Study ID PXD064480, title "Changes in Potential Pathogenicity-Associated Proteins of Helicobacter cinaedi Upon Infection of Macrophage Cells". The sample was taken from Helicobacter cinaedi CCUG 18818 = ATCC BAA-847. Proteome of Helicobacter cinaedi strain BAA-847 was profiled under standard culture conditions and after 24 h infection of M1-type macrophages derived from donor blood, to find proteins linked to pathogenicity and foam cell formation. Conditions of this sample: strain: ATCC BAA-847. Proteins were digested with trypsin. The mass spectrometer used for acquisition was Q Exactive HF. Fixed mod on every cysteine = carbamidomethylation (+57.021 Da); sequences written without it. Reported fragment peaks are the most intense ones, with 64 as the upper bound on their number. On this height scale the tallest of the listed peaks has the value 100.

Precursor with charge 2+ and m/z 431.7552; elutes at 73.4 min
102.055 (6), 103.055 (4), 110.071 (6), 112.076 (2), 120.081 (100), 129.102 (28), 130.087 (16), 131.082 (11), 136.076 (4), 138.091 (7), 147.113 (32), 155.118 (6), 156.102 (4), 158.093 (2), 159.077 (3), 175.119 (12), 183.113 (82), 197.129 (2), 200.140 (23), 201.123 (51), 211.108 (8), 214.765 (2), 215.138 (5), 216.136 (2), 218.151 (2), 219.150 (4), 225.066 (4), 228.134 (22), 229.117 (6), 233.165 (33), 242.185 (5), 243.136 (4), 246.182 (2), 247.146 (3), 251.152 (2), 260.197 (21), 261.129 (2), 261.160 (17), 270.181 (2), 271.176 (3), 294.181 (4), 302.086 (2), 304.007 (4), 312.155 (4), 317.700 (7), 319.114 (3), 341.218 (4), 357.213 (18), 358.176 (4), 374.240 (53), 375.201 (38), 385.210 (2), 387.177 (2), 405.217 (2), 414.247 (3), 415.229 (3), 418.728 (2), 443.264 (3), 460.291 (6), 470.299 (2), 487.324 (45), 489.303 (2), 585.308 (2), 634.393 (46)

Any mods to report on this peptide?
Negative.

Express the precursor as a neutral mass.
861.496 Da, from (m/z − 1.00728) × 2.

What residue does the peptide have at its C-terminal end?
K, that is, lysine.

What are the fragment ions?
a1: 102.055
imm(F): 120.081
y1-H2O: 129.102
y1-NH3: 130.087
y1: 147.113
internal-IN-CO: 200.140
a2: 201.123
b2-H2O: 211.108
internal-VF-CO: 219.150
internal-IN: 228.134
b2: 229.117
internal-FI-CO: 233.165
y2-H2O: 242.185
internal-VF: 247.146
y2: 260.197
internal-FI: 261.160
y5++: 317.700
internal-INI: 341.218
y3-NH3: 357.213
b3-H2O: 358.176
y3: 374.240
internal-FIN: 375.201
y4-NH3: 470.299
y4: 487.324
b5-H2O: 585.308
y5: 634.393

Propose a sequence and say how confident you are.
{"EVFINIK": "very high, 99%"}